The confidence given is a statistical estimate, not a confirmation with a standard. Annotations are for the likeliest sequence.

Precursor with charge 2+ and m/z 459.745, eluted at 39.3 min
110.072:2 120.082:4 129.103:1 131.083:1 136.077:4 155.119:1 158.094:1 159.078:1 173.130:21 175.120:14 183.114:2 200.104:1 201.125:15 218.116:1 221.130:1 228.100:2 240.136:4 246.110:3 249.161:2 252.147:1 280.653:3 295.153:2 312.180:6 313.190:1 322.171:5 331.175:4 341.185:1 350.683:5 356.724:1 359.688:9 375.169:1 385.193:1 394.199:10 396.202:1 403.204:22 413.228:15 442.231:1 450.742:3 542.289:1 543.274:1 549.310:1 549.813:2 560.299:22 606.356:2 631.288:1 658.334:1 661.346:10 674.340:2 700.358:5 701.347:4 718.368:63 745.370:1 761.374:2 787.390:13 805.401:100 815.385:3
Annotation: immonium H 110.072, immonium F 120.082, internal GT-CO 131.083, y1-NH3 158.094, internal GT 159.078, a2 173.130, y1 175.120, b2-H2O 183.114, b2 201.125, internal SGT-H2O 228.100, b3-H2O 240.136, internal SGT 246.110, y4^2+ 280.653, y2-NH3 295.153, y2 312.180, y5-H2O^2+ 322.171, y5^2+ 331.175, b4-H2O 341.185, y6-H2O^2+ 350.683, y6^2+ 359.688, y7-H2O^2+ 394.199, y3-NH3 396.202, y7^2+ 403.204, y3 413.228, parent-H2O^2+ 450.742, y4-H2O 542.289, y4-NH3 543.274, y4 560.299, y5 661.346, y6-H2O 700.358, y6-NH3 701.347, y6 718.368, y7-H2O 787.390, y7 805.401
ID: ISGTFTHR (99%)
Monoisotopic mass: 917.4719 Da | Bonds covered: 7 of 7 | Protein's organism: Homo sapiens | Order not shown by the fragments: none

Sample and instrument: Taxonomy: Homo sapiens. Fragmentation was carried out by HCD.